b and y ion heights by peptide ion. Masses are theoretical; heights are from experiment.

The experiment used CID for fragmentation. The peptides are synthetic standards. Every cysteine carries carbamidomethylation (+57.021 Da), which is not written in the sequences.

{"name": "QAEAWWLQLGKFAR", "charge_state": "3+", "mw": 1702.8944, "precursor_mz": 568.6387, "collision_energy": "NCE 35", "data": [[175.119, 19, "y1"], [197.116, 11, "y3²⁺"], [200.103, 16, "b2"], [246.156, 22, "y2"], [261.163, 21, "y4²⁺"], [329.146, 15, "b3"], [393.224, 173, "y3"], [400.183, 11, "b4"], [521.319, 86, "y4"], [559.827, 999, "y9²⁺"], [578.341, 479, "y5"], [586.262, 12, "b5"], [652.867, 544, "y10²⁺"], [656.346, 6, "b11²⁺"], [688.385, 556, "y11²⁺"], [691.425, 323, "y6"], [729.880, 9, "b12²⁺"], [752.907, 810, "y12²⁺"], [765.399, 18, "b13²⁺"], [772.341, 7, "b6"], [788.425, 68, "y13²⁺"], [819.484, 242, "y7"], [885.425, 7, "b7"], [932.568, 52, "y8"], [1013.484, 3, "b8"], [1118.647, 6, "y9"], [1126.568, 1, "b9"], [1183.589, 1, "b10"], [1304.726, 1, "y10"]]}

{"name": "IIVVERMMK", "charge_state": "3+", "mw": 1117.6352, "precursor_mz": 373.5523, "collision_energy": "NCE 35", "data": [[139.580, 1, "y2²⁺"], [147.113, 44, "y1"], [205.101, 2, "y3²⁺"], [227.175, 852, "b2"], [278.153, 14, "y2"], [283.151, 30, "y4²⁺"], [326.244, 46, "b3"], [347.672, 48, "y5²⁺"], [355.732, 999, "b6²⁺"], [397.207, 360, "y6²⁺"], [409.194, 11, "y3"], [421.252, 5, "b7²⁺"], [425.312, 12, "b4"], [446.741, 149, "y7²⁺"], [503.283, 753, "y8²⁺"], [554.355, 3, "b5"], [565.295, 19, "y4"], [694.337, 30, "y5"], [710.456, 3, "b6"], [793.406, 10, "y6"], [841.496, 8, "b7"]]}

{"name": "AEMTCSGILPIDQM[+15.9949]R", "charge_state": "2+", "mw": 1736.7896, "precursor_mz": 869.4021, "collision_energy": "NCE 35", "data": [[322.154, 5, "y2"], [332.127, 3, "b3"], [433.175, 9, "b4"], [450.213, 33, "y3"], [501.276, 27, "y8²⁺"], [565.240, 83, "y4"], [573.303, 2, "y10²⁺"], [593.206, 11, "b5"], [653.318, 7, "y11²⁺"], [678.324, 7, "y5"], [680.238, 10, "b6"], [703.842, 24, "y12²⁺"], [737.259, 14, "b7"], [769.362, 39, "y13²⁺"], [775.377, 999, "y6"], [850.343, 145, "b8"], [888.461, 357, "y7"], [963.427, 328, "b9"], [1001.545, 31, "y8"], [1058.566, 79, "y9"], [1060.480, 9, "b10"], [1145.598, 69, "y10"], [1173.564, 57, "b11"], [1288.591, 22, "b12"], [1305.629, 29, "y11"], [1406.677, 8, "y12"], [1416.650, 6, "b13"], [1537.717, 2, "y13"], [1563.685, 11, "b14"], [1666.760, 1, "y14"]]}

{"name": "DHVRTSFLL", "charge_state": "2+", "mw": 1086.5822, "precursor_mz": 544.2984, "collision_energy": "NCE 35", "data": [[245.186, 109, "y2"], [253.093, 148, "b2"], [305.159, 3, "b5²⁺"], [348.675, 30, "b6²⁺"], [352.162, 60, "b3"], [392.254, 18, "y3"], [418.255, 2, "y7²⁺"], [422.209, 410, "b7²⁺"], [478.751, 999, "b8²⁺"], [479.286, 253, "y4"], [486.785, 189, "y8²⁺"], [508.263, 49, "b4"], [580.334, 13, "y5"], [609.310, 23, "b5"], [696.342, 48, "b6"], [736.435, 142, "y6"], [835.504, 176, "y7"], [843.411, 330, "b7"], [956.495, 114, "b8"], [972.562, 1, "y8"]]}

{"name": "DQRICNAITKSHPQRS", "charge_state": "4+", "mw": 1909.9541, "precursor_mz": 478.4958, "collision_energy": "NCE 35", "data": [[200.601, 45, "b3²⁺"], [208.779, 11, "y5³⁺"], [237.789, 1, "y6³⁺"], [244.093, 493, "b2"], [244.135, 493, "y4²⁺"], [257.143, 18, "b4²⁺"], [262.151, 18, "y2"], [280.488, 12, "y7³⁺"], [312.664, 19, "y5²⁺"], [314.170, 52, "y8³⁺"], [337.158, 53, "b5²⁺"], [351.865, 97, "y9³⁺"], [356.180, 58, "y6²⁺"], [375.544, 106, "y10³⁺"], [390.210, 88, "y3"], [394.179, 123, "b6²⁺"], [400.194, 95, "b3"], [413.558, 62, "y11³⁺"], [420.228, 115, "y7²⁺"], [429.698, 374, "b7²⁺"], [429.887, 374, "b11³⁺"], [466.902, 113, "y12³⁺"], [470.752, 999, "y8²⁺"], [486.240, 14, "b8²⁺"], [487.262, 216, "y4"], [504.596, 68, "y13³⁺"], [507.925, 16, "b13³⁺"], [513.278, 118, "b4"], [527.294, 33, "y9²⁺"], [536.764, 60, "b9²⁺"], [550.611, 26, "b14³⁺"], [556.630, 398, "y14³⁺"], [562.812, 317, "y10²⁺"], [599.316, 44, "y15³⁺"], [600.811, 19, "b10²⁺"], [619.834, 404, "y11²⁺"], [624.321, 49, "y5"], [644.327, 33, "b11²⁺"], [673.309, 61, "b5"], [699.849, 119, "y12²⁺"], [711.353, 98, "y6"], [712.857, 294, "b12²⁺"], [761.383, 1, "b13²⁺"], [787.352, 44, "b6"], [825.412, 2, "b14²⁺"], [839.448, 8, "y7"], [858.389, 123, "b7"], [898.471, 1, "y15²⁺"], [940.496, 9, "y8"], [971.473, 6, "b8"], [1053.580, 1, "y9"], [1072.520, 2, "b9"], [1124.617, 1, "y10"], [1200.615, 1, "b10"]]}

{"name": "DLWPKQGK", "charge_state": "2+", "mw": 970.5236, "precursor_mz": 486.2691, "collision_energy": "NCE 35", "data": [[147.113, 6, "y1"], [204.134, 11, "y2"], [229.118, 74, "b2"], [279.174, 6, "y5²⁺"], [332.193, 25, "y3"], [372.214, 577, "y6²⁺"], [384.706, 16, "b6²⁺"], [413.216, 7, "b7²⁺"], [415.198, 96, "b3"], [428.756, 259, "y7²⁺"], [460.288, 35, "y4"], [512.250, 10, "b4"], [557.341, 999, "y5"], [640.345, 3, "b5"], [743.420, 209, "y6"], [768.404, 16, "b6"], [825.425, 14, "b7"]]}

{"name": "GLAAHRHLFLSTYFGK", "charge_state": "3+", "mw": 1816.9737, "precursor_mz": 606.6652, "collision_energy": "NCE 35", "data": [[171.113, 3, "b2"], [204.134, 50, "y2"], [242.150, 59, "b3"], [257.637, 5, "y4²⁺"], [303.677, 39, "b6²⁺"], [308.160, 16, "y5²⁺"], [313.187, 23, "b4"], [351.203, 87, "y3"], [372.207, 171, "b7²⁺"], [408.219, 29, "y7²⁺"], [428.749, 590, "b8²⁺"], [450.246, 90, "b5"], [481.753, 35, "y8²⁺"], [502.283, 745, "b9²⁺"], [514.266, 176, "y4"], [538.295, 69, "y9²⁺"], [558.825, 453, "b10²⁺"], [602.341, 22, "b11²⁺"], [615.314, 77, "y5"], [652.865, 101, "b12²⁺"], [684.875, 171, "y11²⁺"], [702.346, 425, "y6"], [734.396, 239, "b13²⁺"], [743.406, 226, "b7"], [753.404, 677, "y12²⁺"], [788.923, 530, "y13²⁺"], [807.931, 339, "b14²⁺"], [815.430, 517, "y7"], [824.441, 999, "y14²⁺"], [836.441, 373, "b15²⁺"], [856.490, 58, "b8"], [962.498, 524, "y8"], [1003.558, 23, "b9"], [1075.582, 89, "y9"], [1116.642, 28, "b10"], [1203.675, 3, "b11"], [1212.641, 3, "y10"], [1304.722, 1, "b12"], [1467.786, 1, "b13"]]}

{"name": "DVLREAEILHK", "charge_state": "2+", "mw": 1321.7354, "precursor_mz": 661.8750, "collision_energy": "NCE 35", "data": [[215.103, 4, "b2"], [284.172, 79, "y2"], [307.169, 2, "b5²⁺"], [320.195, 1, "y5²⁺"], [328.187, 8, "b3"], [397.256, 67, "y3"], [407.209, 12, "b7²⁺"], [420.235, 14, "y7²⁺"], [463.751, 17, "b8²⁺"], [484.288, 39, "b4"], [498.285, 37, "y8²⁺"], [510.340, 148, "y4"], [520.293, 36, "b9²⁺"], [588.822, 572, "b10²⁺"], [604.362, 399, "y10²⁺"], [613.330, 64, "b5"], [639.382, 212, "y5"], [684.367, 20, "b6"], [710.420, 23, "y6"], [813.410, 336, "b7"], [839.462, 51, "y7"], [926.494, 298, "b8"], [995.563, 12, "y8"], [1039.578, 999, "b9"], [1108.647, 10, "y9"], [1176.637, 137, "b10"]]}

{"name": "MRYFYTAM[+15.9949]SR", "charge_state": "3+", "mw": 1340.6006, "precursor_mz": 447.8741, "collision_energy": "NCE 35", "data": [[175.119, 192, "y1"], [205.097, 36, "y3²⁺"], [226.110, 29, "b3²⁺"], [240.615, 148, "y4²⁺"], [262.151, 224, "y2"], [288.149, 87, "b2"], [291.139, 486, "y5²⁺"], [299.644, 29, "b4²⁺"], [372.671, 201, "y6²⁺"], [381.176, 592, "b5²⁺"], [409.186, 882, "y3"], [431.699, 886, "b6²⁺"], [451.212, 27, "b3"], [467.218, 417, "b7²⁺"], [480.223, 999, "y4"], [527.737, 70, "y8²⁺"], [540.736, 157, "b8²⁺"], [581.271, 978, "y5"], [584.252, 100, "b9²⁺"], [598.281, 356, "b4"], [605.787, 80, "y9²⁺"], [744.334, 48, "y6"], [761.344, 262, "b5"], [862.392, 81, "b6"], [933.429, 7, "b7"]]}